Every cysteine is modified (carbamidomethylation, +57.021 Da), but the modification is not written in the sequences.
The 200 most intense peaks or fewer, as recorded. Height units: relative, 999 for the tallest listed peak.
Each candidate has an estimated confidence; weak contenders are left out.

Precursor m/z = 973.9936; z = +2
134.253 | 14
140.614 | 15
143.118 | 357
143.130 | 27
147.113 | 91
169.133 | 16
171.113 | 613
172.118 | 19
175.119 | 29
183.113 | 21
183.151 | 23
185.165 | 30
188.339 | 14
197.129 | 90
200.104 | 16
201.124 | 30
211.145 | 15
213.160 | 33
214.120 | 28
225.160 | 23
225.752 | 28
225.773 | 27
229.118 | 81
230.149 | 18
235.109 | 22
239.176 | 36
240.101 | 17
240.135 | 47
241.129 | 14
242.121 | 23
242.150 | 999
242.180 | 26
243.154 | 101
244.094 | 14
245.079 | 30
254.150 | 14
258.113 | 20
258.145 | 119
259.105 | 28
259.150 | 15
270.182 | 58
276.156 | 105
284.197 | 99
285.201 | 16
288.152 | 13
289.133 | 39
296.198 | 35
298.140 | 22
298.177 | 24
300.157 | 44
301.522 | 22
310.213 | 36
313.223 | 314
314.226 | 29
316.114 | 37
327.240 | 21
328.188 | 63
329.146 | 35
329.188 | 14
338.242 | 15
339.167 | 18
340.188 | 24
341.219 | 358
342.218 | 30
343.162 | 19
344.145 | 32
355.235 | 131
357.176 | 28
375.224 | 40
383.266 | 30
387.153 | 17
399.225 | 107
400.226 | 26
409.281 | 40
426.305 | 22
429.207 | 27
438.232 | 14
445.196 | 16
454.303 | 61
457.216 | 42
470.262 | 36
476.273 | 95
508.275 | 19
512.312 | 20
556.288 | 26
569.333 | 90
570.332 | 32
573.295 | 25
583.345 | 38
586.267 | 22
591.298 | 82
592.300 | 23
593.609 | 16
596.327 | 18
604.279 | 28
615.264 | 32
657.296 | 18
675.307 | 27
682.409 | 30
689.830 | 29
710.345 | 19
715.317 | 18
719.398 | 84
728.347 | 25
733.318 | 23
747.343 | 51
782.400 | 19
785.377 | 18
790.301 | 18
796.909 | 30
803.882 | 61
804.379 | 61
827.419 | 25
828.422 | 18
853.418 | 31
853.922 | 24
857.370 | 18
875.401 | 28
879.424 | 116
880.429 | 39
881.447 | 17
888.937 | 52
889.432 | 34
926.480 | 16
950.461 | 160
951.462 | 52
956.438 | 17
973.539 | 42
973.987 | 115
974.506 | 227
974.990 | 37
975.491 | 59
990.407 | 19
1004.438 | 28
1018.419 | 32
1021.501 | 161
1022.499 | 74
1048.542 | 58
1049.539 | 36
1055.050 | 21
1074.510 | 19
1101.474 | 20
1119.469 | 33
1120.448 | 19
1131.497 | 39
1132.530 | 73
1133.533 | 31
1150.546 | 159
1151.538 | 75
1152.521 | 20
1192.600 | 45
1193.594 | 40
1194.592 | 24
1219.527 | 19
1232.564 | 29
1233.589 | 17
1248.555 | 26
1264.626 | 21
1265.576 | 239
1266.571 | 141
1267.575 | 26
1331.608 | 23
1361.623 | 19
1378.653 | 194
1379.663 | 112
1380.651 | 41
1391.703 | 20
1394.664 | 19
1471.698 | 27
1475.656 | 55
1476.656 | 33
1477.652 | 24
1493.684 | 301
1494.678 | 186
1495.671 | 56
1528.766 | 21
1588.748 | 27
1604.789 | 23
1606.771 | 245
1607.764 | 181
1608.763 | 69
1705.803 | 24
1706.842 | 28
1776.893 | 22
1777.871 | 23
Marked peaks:
a2: 143.12
y1: 147.11
b2: 171.11
b2 isotope: 172.12
int TV-H2O: 183.11
int VL-CO: 185.17
int TV: 201.12
int VL: 213.16
int LD: 229.12
b3: 242.15
b3 isotope: 243.15
int DE: 245.08
y2-H2O: 258.15
y2-H2O isotope: 259.15
int VAV: 270.18
y2: 276.16
int AVL: 284.20
int AVL isotope: 285.20
int CK: 289.13
a4: 313.22
a4 isotope: 314.23
int DEA: 316.11
int VLD: 328.19
int VLD isotope: 329.19
b4: 341.22
int DLD: 344.15
y3: 375.22
int VAVL: 383.27
int DEAA: 387.15
int AVLD: 399.23
int AVLD isotope: 400.23
a5: 426.31
int DTVE: 445.20
b5: 454.30
y4: 476.27
b6: 569.33
b6 isotope: 570.33
y5-H2O: 573.30
y5: 591.30
y5 isotope: 592.30
b7: 682.41
y12++: 689.83
y6: 719.40
y13++: 747.34
y14++: 803.88
y14++ isotope: 804.38
b16-H2O++: 827.42
y15++: 853.42
y15++ isotope: 853.92
y7: 879.42
y7 isotope: 880.43
y16++: 888.94
y16++ isotope: 889.43
b9: 926.48
y8: 950.46
y8 isotope: 951.46
p++: 973.99
y9: 1021.50
y9 isotope: 1022.50
y10-H2O: 1132.53
y10-H2O isotope: 1133.53
y10: 1150.55
y11-NH3: 1248.56
y11: 1265.58
y11 isotope: 1266.57
y11 2nd isotope: 1267.58
y12-NH3: 1361.62
y12: 1378.65
y12 isotope: 1379.66
b14: 1471.70
y13-H2O: 1475.66
y13-H2O isotope: 1476.66
y13-H2O 2nd isotope: 1477.65
y13: 1493.68
y13 isotope: 1494.68
y13 2nd isotope: 1495.67
y14-H2O: 1588.75
y14: 1606.77
y14 isotope: 1607.76
y14 2nd isotope: 1608.76
Putative peptide: AVAVLDLDEAACKDTVEK
ID confidence: fairly high
Could also be: AVAVIDLDEAACKDTVEK [very low]
Leucine and isoleucine cannot be told apart here.
PTMs: only the fixed ones
Calculated monoisotopic mass: 1945.9667 Da
Error: +3.1 ppm
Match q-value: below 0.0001
Source protein: 3-oxoacyl-ACP reductase FabG (fabG, A0ABY6I1U7)
Location: 32-49
Protein's organism: Streptomyces peucetius
Residues the ladder does not order: A1-V2

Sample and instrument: Sample species: Streptomyces peucetius subsp. caesius. The proteins underwent trypsin digestion. Instrument: Q Exactive HF (fragmentation by HCD).